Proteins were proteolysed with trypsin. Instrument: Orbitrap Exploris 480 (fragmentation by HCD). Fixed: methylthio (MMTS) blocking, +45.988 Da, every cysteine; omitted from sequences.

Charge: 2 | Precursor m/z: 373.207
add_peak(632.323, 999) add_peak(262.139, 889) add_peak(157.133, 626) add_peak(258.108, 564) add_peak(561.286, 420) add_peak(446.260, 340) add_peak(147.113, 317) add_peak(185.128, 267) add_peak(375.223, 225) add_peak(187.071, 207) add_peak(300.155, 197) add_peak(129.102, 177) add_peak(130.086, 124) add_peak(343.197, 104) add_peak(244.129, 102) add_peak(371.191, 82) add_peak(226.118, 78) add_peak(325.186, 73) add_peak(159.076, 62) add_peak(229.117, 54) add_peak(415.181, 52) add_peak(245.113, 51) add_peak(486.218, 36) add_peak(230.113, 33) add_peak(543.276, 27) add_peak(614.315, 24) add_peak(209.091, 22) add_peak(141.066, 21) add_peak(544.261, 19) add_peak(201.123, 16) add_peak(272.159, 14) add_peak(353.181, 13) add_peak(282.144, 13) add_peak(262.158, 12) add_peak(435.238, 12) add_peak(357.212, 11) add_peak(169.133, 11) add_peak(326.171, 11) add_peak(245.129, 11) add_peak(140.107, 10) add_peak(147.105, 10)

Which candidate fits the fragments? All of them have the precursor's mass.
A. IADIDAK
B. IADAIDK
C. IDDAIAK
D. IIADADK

Pick B, IADAIDK. Matched b and y fragment ions: 6 for A, 9 for B, 4 for C and 3 for D.

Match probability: 99%
Peak identities:
147.11	y1
262.14	y2
375.22	y3
446.26	y4
561.29	y5
632.32	y6
185.13	b2
300.16	b3
371.19	b4
129.10	y1-H2O
130.09	y1-NH3
244.13	y2-H2O
245.11	y2-NH3
357.21	y3-H2O
543.28	y5-H2O
544.26	y5-NH3
614.32	y6-H2O
282.14	b3-H2O
353.18	b4-H2O
157.13	a2
272.16	a3
343.20	a4
159.08	AD-CO internal
187.07	AD internal
201.12	ID-CO internal
229.12	ID internal
258.11	ADA internal
415.18	DAID internal